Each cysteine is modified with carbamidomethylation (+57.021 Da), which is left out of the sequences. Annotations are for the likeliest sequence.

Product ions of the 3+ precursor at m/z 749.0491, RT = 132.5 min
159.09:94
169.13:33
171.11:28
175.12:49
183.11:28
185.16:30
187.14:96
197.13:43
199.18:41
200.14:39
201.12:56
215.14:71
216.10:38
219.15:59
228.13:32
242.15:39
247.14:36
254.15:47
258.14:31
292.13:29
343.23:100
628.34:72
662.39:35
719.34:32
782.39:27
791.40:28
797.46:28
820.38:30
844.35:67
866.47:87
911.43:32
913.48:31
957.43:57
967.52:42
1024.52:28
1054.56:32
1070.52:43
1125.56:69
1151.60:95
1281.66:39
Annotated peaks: y3 = 343.23 | y6 = 662.39 | y8 = 866.47 | y9 = 967.52 | y10 = 1054.56 | y11 = 1151.60 | b2 = 247.14 | a2 = 219.15
First choice: VFTNIGNAYNPSTGFFTAPVK (90%)
PTMs: none
Elemental formula: C105H153N25O30
Calculated mass: 2244.1215 Da
Mass error: +1.8 ppm
Intensity explained: 26%
Cleavages seen: 7 of 20

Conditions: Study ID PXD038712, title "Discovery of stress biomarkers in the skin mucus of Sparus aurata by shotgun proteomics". Taxon: Sparus aurata. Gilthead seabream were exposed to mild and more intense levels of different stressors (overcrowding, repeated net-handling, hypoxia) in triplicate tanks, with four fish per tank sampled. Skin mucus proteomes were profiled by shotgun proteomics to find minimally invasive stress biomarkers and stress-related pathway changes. The sample: material: skin mucus; treatment: hypoxia. Enzyme: trypsin. Analysis was carried out on Q Exactive.